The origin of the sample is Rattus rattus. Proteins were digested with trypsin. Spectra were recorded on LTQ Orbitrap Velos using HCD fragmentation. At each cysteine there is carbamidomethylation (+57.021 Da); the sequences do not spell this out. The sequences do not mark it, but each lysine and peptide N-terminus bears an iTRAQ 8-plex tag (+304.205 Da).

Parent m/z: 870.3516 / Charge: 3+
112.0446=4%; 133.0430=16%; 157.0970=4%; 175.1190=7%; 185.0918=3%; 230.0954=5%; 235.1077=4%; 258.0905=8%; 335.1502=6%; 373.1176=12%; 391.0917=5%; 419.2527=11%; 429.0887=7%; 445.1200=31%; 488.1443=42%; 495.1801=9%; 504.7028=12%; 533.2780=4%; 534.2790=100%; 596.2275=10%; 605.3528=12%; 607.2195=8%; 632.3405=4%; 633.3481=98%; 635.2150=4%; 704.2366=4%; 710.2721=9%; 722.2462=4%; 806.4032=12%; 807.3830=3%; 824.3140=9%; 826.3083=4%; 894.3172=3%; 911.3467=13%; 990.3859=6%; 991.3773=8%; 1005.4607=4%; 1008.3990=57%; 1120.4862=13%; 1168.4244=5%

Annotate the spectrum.
175.1190: y1
335.1502: y2
495.1801: y3
596.2275: y4
710.2721: y5
824.3140: y6
911.3467: y7
1008.3990: y8
504.7028: y8 2+
1168.4244: y9
419.2527: b1
534.2790: b2
633.3481: b3
1005.4607: b6
1120.4862: b7
894.3172: y7-NH3
990.3859: y8-H2O
991.3773: y8-NH3
605.3528: a3
157.0970: int. PS-CO
185.0918: int. PS
230.0954: int. PC-CO
235.1077: int. FS
258.0905: int. PC
373.1176: int. PCD
391.0917: int. CDD
488.1443: int. PCDD
635.2150: int. PCDDF
722.2462: int. PCDDFS
133.0430: immonium C(cam)

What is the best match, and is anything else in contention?
NDVPCDDFSSCPSNNTCCR
Estimated confidence: almost certain, 99%